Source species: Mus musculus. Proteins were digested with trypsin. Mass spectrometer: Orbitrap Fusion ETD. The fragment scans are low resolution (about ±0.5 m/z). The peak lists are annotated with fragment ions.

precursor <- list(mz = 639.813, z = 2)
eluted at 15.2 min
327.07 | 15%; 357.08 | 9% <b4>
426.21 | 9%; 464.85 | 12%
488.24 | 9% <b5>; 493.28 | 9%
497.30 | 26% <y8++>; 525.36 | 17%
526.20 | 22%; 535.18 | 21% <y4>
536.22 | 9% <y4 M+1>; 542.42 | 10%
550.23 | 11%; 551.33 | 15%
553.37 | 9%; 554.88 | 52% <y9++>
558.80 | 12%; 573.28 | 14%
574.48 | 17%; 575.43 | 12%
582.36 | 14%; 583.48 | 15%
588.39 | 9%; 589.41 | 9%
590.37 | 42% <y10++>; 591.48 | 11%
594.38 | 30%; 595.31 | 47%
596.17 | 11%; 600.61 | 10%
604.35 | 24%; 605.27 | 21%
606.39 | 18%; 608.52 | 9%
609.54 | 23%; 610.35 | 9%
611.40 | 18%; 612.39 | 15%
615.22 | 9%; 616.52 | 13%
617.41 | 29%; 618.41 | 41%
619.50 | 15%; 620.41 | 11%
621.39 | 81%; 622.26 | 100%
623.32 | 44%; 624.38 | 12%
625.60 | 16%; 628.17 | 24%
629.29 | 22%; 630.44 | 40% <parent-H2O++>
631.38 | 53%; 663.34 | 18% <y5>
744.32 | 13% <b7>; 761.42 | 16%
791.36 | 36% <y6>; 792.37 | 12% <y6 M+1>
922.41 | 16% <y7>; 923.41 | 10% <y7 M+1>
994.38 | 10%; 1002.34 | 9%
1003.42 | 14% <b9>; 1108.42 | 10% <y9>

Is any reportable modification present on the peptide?
No, none to report.

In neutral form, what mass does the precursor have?
First m/z − 1.00728, then × 2: 1277.611 Da.

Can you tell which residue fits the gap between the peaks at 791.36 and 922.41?
The residue mass of methionine (M) is 131.04, which matches the gap of 131.05.

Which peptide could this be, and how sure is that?
#1 VADAMKQMQEK [99%]

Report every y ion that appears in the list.
y4, y5, y6, y7, y8, y9 and y10.

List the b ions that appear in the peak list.
b4, b5, b7 and b9.

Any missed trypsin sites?
Total missed: 1 (after K6).